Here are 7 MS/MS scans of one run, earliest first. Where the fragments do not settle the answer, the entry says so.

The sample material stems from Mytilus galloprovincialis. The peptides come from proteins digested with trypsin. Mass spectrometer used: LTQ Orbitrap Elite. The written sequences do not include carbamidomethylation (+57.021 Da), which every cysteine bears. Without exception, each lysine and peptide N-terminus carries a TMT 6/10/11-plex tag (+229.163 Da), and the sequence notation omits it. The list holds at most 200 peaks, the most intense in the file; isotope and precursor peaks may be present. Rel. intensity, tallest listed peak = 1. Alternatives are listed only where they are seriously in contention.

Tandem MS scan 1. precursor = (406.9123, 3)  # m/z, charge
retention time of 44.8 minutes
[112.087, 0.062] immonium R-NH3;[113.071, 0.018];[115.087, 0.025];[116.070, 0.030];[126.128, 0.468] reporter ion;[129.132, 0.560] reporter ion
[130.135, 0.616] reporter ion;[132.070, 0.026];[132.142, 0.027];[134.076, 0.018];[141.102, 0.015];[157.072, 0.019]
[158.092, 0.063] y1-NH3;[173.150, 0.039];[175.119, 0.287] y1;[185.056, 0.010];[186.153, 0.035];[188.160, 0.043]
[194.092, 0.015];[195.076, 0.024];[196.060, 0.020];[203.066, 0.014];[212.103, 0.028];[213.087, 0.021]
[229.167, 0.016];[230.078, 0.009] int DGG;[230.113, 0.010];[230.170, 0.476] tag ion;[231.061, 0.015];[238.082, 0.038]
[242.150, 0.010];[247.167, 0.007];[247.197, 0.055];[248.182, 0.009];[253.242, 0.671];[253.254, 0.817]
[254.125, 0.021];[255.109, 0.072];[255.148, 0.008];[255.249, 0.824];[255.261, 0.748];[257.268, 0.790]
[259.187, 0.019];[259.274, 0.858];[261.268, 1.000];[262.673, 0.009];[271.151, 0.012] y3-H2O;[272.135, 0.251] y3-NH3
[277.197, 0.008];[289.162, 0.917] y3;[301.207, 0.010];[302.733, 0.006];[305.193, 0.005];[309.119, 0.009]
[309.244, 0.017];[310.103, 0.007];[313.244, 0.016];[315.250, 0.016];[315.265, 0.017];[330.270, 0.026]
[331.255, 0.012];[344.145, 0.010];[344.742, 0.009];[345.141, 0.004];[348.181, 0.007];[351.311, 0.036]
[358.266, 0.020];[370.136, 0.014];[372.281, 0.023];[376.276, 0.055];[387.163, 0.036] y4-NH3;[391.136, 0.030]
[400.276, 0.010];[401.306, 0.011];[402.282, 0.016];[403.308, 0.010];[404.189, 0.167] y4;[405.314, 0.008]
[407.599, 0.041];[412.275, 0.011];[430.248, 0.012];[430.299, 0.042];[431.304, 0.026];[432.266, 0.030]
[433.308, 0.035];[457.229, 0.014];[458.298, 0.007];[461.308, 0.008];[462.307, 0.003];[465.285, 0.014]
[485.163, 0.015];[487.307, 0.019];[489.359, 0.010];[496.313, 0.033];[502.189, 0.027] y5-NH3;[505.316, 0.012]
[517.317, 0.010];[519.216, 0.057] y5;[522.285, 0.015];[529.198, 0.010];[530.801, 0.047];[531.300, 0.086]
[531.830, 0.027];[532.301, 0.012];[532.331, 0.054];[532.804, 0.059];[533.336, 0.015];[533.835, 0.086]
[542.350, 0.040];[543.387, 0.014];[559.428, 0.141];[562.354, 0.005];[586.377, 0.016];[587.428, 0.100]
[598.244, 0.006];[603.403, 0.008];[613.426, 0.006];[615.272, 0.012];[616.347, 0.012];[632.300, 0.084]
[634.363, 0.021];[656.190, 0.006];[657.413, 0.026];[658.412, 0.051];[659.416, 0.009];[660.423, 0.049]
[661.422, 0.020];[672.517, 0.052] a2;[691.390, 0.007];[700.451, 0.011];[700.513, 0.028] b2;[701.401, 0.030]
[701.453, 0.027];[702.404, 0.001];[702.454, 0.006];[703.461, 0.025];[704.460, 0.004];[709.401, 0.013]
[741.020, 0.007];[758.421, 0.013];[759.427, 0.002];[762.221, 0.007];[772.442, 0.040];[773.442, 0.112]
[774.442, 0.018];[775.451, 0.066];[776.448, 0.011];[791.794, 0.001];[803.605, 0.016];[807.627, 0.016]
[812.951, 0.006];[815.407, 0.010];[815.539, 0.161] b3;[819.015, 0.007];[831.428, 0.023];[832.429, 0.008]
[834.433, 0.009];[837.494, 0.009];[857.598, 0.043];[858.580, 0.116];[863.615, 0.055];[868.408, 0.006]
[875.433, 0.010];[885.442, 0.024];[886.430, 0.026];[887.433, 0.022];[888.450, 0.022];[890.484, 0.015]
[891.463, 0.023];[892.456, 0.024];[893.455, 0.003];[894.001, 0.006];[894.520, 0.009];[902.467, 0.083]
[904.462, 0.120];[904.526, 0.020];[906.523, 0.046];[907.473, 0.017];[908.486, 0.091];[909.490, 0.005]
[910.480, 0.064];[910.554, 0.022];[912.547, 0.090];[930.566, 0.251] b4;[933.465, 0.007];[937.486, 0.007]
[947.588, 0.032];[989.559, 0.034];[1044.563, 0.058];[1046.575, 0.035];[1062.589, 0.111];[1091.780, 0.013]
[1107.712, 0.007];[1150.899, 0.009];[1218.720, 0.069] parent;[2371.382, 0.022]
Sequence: IKDDGGR
Match confidence: uncertain, 50%
Runners-up: KIDDGGR - outside chance, 5%
The order of two neighbouring residues is in doubt.

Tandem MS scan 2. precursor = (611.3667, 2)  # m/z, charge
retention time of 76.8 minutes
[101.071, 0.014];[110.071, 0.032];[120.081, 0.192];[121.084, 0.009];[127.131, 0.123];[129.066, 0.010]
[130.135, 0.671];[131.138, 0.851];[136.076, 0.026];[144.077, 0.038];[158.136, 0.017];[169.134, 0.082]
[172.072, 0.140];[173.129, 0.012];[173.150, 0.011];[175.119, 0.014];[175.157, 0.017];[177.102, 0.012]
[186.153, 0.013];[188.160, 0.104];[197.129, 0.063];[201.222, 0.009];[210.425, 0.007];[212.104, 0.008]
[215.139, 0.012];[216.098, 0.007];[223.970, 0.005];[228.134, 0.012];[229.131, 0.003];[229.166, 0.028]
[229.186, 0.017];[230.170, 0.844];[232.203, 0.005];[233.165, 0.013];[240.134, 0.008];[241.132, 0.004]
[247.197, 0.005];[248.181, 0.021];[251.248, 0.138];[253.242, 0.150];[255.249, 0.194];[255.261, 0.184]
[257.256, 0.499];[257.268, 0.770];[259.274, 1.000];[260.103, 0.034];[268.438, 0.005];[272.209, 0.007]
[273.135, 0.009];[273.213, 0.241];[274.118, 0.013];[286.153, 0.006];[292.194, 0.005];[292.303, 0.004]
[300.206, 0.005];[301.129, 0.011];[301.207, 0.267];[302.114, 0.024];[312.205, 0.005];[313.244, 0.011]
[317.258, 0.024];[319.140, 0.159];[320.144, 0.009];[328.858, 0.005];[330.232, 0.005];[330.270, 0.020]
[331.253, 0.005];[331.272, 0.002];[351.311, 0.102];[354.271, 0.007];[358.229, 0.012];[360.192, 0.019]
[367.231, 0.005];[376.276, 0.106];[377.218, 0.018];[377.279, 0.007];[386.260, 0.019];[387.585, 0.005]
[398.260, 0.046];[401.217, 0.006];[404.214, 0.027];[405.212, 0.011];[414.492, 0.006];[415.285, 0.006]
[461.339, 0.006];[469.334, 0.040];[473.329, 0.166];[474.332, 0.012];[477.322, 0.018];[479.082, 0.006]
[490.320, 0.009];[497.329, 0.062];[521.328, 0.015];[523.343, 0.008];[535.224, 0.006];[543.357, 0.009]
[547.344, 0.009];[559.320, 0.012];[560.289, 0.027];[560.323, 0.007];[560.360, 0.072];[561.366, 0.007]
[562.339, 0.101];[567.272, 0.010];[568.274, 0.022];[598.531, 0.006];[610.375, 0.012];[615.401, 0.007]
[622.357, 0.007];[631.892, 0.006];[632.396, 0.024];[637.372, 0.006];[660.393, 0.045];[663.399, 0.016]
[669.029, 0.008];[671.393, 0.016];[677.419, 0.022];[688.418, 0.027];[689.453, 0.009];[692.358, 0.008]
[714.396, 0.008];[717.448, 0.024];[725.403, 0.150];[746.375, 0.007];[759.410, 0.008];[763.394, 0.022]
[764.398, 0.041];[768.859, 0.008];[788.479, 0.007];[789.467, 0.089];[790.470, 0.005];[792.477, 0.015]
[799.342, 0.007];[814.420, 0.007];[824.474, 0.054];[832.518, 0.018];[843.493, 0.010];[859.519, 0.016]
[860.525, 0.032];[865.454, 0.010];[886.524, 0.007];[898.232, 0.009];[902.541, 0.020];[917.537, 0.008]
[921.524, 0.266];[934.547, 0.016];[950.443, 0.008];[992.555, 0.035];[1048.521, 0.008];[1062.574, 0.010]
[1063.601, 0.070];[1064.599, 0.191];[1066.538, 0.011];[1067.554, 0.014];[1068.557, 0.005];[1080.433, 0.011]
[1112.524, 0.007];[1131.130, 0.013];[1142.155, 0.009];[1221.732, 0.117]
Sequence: no reliable match

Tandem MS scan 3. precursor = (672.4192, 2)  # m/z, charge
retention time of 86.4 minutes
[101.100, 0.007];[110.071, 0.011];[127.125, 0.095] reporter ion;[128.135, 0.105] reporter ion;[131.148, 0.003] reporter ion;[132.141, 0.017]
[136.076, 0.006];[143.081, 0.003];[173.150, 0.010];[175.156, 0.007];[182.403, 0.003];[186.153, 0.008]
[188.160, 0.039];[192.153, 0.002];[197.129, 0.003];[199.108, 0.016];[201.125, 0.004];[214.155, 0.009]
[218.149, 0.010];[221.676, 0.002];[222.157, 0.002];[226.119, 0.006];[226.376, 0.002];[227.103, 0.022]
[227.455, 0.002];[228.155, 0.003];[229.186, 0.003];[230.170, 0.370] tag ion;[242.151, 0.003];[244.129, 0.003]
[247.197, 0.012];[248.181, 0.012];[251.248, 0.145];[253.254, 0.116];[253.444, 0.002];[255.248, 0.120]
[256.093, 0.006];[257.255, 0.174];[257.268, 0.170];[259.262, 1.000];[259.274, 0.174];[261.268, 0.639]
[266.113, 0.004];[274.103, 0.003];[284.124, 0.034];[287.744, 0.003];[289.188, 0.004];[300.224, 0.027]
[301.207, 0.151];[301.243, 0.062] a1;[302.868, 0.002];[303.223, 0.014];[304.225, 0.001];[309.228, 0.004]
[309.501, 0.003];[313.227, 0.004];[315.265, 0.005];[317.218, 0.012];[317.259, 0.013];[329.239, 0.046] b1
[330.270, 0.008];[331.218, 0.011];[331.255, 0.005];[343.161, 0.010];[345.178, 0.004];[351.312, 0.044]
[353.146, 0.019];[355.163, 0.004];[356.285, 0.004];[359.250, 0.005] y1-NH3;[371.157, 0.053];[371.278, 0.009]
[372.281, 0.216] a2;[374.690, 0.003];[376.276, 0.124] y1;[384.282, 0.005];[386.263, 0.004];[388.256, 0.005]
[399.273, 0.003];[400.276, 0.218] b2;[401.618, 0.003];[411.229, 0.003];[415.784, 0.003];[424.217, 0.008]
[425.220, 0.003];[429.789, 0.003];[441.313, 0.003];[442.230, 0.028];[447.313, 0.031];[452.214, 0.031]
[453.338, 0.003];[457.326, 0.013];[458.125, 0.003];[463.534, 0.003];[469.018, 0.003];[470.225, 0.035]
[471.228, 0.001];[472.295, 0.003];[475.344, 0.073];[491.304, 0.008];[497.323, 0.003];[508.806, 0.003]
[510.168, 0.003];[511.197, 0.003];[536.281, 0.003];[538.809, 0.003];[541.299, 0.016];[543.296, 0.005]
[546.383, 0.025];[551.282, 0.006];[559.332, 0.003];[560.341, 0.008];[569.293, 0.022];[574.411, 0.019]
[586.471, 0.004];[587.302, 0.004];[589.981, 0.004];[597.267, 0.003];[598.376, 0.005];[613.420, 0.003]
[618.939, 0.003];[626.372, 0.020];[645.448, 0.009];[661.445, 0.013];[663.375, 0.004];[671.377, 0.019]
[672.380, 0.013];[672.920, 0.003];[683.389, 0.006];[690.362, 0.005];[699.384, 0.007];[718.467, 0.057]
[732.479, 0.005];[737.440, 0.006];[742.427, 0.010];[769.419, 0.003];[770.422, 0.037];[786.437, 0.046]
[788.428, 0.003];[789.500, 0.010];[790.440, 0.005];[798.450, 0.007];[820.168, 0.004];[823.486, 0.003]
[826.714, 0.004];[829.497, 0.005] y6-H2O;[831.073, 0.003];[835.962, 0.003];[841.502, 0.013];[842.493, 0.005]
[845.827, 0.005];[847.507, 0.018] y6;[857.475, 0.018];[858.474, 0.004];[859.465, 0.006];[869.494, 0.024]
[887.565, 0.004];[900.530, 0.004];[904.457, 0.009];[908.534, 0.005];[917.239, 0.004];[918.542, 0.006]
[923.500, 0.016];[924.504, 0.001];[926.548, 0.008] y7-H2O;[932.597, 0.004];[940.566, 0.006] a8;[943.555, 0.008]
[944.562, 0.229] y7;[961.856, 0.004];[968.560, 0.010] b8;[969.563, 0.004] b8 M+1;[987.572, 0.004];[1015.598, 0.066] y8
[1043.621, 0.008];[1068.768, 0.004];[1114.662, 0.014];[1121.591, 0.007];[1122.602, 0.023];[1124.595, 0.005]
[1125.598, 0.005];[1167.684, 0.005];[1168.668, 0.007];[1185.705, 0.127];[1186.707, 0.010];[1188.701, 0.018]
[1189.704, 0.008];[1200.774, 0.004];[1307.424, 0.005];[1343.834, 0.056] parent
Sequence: VAPLAGETK
Match confidence: uncertain, 50%
Runners-up: none in contention

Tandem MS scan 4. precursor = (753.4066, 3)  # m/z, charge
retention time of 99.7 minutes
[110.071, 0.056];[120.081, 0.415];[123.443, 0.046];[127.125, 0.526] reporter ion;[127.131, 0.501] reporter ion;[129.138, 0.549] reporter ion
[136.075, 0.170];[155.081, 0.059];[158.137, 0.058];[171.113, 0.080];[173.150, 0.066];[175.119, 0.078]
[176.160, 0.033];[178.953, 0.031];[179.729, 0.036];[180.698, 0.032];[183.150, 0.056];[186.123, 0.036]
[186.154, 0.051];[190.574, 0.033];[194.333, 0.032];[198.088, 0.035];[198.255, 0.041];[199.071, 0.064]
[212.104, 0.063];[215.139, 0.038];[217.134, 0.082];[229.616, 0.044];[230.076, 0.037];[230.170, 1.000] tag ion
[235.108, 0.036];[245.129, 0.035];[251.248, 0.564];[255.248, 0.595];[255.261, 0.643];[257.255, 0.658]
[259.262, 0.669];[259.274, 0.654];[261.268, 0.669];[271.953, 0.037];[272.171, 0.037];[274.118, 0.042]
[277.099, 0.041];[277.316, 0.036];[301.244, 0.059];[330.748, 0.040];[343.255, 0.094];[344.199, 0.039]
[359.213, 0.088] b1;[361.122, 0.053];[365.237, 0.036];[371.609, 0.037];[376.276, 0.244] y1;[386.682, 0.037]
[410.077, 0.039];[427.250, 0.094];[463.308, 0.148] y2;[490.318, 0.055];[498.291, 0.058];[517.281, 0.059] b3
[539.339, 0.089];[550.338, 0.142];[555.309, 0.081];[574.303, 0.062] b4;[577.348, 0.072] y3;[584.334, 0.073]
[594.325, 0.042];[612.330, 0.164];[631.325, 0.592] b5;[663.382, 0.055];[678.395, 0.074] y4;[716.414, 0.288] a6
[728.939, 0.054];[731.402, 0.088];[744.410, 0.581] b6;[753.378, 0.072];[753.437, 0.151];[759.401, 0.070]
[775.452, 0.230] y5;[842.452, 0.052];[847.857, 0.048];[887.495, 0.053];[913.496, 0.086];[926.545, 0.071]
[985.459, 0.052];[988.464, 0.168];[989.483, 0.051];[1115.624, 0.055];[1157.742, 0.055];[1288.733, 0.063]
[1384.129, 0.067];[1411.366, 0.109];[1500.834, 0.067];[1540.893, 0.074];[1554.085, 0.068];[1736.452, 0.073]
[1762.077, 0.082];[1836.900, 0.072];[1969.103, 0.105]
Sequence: ESAGGLPIGPNSSSPTNSK
Match confidence: secure, 98%
Runners-up: none in contention
Calculated monoisotopic mass: 2257.1956 Da
Bond coverage: 10 of 18
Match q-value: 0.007

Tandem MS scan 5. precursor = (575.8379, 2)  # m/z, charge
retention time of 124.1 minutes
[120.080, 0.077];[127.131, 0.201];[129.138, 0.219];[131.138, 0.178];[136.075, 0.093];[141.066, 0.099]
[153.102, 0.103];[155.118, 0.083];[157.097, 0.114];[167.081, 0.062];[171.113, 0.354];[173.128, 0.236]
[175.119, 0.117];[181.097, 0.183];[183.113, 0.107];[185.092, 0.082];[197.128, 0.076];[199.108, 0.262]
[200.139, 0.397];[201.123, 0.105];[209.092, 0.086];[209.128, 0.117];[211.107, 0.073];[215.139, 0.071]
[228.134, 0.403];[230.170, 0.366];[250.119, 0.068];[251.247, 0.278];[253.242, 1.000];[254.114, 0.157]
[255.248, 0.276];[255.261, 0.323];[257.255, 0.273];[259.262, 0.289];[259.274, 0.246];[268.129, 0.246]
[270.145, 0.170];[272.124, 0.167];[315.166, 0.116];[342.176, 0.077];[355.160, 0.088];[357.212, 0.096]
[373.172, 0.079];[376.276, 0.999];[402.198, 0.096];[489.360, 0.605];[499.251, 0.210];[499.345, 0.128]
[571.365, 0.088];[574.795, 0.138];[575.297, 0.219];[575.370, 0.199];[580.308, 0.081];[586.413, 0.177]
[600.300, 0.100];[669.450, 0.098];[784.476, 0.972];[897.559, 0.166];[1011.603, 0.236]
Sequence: unassigned

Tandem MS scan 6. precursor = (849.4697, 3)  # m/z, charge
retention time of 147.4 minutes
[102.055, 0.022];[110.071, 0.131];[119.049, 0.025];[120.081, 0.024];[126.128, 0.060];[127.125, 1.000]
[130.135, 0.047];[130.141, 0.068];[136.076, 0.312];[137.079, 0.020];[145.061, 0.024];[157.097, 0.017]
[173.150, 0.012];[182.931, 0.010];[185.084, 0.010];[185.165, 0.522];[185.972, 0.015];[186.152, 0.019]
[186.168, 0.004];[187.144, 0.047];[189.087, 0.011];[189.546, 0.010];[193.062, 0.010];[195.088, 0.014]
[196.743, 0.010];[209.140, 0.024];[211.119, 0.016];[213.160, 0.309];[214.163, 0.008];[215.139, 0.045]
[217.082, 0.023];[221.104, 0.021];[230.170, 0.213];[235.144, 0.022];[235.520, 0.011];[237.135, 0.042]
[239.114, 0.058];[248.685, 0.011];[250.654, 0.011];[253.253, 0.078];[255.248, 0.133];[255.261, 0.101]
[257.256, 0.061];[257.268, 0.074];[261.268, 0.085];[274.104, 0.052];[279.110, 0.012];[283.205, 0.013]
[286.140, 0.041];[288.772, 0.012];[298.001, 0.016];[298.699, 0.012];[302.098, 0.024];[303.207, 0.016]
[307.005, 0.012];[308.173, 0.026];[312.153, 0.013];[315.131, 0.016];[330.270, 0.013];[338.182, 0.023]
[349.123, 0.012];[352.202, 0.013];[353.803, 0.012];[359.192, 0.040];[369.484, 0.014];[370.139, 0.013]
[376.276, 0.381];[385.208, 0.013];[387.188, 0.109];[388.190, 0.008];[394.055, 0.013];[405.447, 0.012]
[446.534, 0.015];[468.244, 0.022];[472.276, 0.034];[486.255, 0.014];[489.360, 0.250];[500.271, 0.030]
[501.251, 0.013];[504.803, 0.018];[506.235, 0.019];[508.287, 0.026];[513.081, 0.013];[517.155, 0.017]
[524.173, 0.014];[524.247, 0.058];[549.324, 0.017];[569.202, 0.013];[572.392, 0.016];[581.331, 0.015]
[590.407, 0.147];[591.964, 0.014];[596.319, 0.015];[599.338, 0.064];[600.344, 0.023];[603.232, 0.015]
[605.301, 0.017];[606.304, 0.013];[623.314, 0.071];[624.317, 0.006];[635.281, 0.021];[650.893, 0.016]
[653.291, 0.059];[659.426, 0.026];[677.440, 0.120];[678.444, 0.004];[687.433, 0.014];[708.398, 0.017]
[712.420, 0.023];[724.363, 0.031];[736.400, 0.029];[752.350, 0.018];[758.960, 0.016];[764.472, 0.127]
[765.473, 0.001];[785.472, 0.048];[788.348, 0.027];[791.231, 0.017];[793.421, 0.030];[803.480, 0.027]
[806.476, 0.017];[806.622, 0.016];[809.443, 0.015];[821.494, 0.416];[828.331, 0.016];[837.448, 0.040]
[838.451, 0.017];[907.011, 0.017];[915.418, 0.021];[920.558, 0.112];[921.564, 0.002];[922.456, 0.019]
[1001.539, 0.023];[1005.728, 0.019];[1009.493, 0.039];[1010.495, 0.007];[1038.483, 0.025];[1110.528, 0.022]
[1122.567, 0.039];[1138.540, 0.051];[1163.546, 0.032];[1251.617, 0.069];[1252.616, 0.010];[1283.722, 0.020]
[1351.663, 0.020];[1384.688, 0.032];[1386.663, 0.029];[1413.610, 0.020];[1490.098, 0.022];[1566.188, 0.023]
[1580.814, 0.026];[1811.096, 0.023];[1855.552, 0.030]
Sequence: unidentified

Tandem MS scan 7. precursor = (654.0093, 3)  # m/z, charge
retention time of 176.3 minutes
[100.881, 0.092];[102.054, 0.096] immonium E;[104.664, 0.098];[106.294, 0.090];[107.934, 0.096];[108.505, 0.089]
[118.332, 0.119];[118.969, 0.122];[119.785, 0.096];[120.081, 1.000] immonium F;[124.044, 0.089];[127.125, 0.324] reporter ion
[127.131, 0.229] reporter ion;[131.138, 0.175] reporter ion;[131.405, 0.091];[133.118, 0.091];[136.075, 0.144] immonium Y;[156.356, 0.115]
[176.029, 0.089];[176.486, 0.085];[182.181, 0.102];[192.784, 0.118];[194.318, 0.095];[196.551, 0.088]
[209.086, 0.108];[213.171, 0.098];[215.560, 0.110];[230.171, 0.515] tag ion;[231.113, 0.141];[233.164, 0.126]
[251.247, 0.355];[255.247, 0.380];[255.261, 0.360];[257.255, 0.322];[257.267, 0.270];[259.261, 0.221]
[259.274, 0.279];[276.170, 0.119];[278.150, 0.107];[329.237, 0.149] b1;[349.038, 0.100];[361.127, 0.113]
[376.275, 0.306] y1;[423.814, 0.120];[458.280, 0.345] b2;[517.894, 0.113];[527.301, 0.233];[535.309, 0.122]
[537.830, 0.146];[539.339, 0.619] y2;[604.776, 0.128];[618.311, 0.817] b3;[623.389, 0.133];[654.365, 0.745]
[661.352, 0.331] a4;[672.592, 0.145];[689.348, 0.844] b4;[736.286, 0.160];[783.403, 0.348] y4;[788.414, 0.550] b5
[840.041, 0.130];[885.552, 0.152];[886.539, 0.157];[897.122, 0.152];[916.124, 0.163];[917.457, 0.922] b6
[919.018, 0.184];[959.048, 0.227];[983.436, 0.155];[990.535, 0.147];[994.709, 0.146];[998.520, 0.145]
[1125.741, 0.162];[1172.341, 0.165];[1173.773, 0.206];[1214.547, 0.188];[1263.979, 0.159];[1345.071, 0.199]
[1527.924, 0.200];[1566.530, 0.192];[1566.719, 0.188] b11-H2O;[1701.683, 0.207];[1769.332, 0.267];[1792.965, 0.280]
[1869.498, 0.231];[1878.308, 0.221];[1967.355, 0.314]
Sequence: VECAVEFLEDYK
Match confidence: secure, 98%
Runners-up: none in contention
Calculated monoisotopic mass: 1959.0065 Da
Bond coverage: 9 of 11
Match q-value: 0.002